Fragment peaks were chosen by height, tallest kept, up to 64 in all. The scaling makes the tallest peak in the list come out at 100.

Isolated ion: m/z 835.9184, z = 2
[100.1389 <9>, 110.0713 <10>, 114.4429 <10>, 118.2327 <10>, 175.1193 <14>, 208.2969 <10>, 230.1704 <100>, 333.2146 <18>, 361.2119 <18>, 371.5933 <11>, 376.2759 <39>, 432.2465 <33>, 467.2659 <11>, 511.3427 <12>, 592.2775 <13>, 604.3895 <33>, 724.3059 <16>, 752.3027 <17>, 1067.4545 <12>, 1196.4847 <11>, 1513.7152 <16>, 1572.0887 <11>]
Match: (tmt)-MAC(cam)C(cam)LSDEVK(tmt)
P(correct): 99%
Runners-up: none in contention
PTMs: a TMT 6/10/11-plex tag on the N-terminus, carbamidomethylation on C3, carbamidomethylation on C4 and a TMT 6/10/11-plex tag on K10
Formula: C63[13C]8H121N15[15N]2O22S3
Theoretical neutral mass: 1669.8243 Da
Error: -1.2 ppm
Matched intensity: 68%
Backbone bonds with an ion: 7 of 9
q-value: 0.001
Source protein: Guanine nucleotide-binding protein subunit alpha-11 (GNA11, P29992)
Organism: Homo sapiens
Order not shown by the fragments: L5-D7
Marked peaks:
[100.1389 <9> none, 110.0713 <10> none, 114.4429 <10> none, 118.2327 <10> none, 175.1193 <14> none, 208.2969 <10> none, 230.1704 <100> whole tag, 333.2146 <18> a1, 361.2119 <18> b1, 371.5933 <11> none, 376.2759 <39> y1, 432.2465 <33> b2, 467.2659 <11> none, 511.3427 <12> none, 592.2775 <13> b3, 604.3895 <33> y3, 724.3059 <16> none, 752.3027 <17> b4, 1067.4545 <12> b7, 1196.4847 <11> b8, 1513.7152 <16> none, 1572.0887 <11> none]

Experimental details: Sample from Homo sapiens. The sample: material: lysate mix of HEK293, K-562, HepG2 cells and placenta; method: kinobeads pull-down, TMT labelled. Proteolytic enzyme: trypsin.